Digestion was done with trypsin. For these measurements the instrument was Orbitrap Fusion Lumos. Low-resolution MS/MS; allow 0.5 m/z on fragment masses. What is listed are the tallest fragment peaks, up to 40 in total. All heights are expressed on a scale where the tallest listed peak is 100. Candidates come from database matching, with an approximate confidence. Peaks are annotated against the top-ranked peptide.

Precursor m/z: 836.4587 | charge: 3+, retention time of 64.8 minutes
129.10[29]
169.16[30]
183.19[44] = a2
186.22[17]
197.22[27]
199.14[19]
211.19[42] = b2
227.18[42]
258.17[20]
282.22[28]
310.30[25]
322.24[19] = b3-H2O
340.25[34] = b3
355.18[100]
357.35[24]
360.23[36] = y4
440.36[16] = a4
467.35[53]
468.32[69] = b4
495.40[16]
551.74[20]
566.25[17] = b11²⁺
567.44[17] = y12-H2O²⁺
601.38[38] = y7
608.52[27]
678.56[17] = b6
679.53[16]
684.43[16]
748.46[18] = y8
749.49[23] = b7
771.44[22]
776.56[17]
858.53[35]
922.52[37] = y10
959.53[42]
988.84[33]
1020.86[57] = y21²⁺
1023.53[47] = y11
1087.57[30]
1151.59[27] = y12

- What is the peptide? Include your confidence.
  LPEQPLAGKPVLIQTSSM(+15.99)GAIGGAR
Confidence in the match: firm
Other contenders: none in contention

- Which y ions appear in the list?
  y4, y7, y8, y10, y11, y12 and y21.

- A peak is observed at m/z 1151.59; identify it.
  You are looking at y12 at m/z 1151.59, which corresponds to the last 12 residues (QTSSMGAIGGAR), charge 1+.

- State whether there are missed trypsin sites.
  Zero.